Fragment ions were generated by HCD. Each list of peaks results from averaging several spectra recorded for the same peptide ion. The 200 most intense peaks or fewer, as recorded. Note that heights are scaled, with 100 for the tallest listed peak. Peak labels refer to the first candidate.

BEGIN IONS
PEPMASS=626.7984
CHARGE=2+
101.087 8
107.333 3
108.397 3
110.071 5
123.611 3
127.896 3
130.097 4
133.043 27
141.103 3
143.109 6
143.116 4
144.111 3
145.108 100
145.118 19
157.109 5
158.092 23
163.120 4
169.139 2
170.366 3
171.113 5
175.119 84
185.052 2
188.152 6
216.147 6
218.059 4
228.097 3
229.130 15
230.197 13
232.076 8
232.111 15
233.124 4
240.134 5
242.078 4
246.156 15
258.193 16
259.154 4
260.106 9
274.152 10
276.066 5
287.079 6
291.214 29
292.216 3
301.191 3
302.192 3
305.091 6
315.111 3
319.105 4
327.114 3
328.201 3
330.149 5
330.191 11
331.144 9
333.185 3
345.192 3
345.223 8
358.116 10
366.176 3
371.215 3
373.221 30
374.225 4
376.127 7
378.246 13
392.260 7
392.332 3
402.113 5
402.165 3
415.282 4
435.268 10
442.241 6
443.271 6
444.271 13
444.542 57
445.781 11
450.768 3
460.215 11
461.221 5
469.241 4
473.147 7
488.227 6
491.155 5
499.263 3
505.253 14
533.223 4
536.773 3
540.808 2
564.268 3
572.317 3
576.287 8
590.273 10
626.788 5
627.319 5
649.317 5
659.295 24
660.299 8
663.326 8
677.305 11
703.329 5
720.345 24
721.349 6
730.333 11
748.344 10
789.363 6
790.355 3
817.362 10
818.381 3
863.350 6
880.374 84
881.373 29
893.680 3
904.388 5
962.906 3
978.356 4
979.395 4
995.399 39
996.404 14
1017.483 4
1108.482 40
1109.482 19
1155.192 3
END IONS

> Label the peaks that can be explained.
| m/z | ion |
|---|---|
| 133.043 | imm C(cam) |
| 143.116 | int(VA-28) |
| 145.108 | tag ion |
| 157.109 | y1-18 |
| 158.092 | y1-17 |
| 171.113 | int(VA) |
| 175.119 | y1 |
| 218.059 | int(C(cam)G) |
| 229.130 | y2-17 |
| 230.197 | a1 |
| 232.076 | int(AC(cam)) |
| 232.111 | int(C(cam)V-28) |
| 246.156 | y2 |
| 258.193 | b1 |
| 260.106 | int(C(cam)V) |
| 276.066 | int(DC(cam)) |
| 287.079 | int(C(cam)GS-18) |
| 305.091 | int(C(cam)GS) |
| 319.105 | int(SAC(cam)) |
| 328.201 | y3-17 |
| 331.144 | int(AC(cam)V) |
| 345.223 | y3 |
| 373.221 | b2 |
| 374.225 | b2 M+1 |
| 376.127 | int(C(cam)GSA) |
| 488.227 | y4-17 |
| 505.253 | y4 |
| 576.287 | y5 |
| 590.273 | b4 |
| 649.317 | a5 |
| 659.295 | b5-18 |
| 660.299 | b5-18 M+1 |
| 663.326 | y6 |
| 677.305 | b5 |
| 703.329 | y7-17 |
| 720.345 | y7 |
| 721.349 | y7 M+1 |
| 730.333 | b6-18 |
| 748.344 | b6 |
| 863.350 | y8-17 |
| 880.374 | y8 |
| 881.373 | y8 M+1 |
| 995.399 | y9 |
| 996.404 | y9 M+1 |

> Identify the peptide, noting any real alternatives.
(itraq4)-IDC(cam)GSAC(cam)VAR
Certainty: confident, 99%
Lower-ranked matches: n/a

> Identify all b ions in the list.
b1, b2, b4, b5 and b6.

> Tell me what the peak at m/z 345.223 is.
m/z 345.223: y3, the last 3 residues (VAR), charge 1+.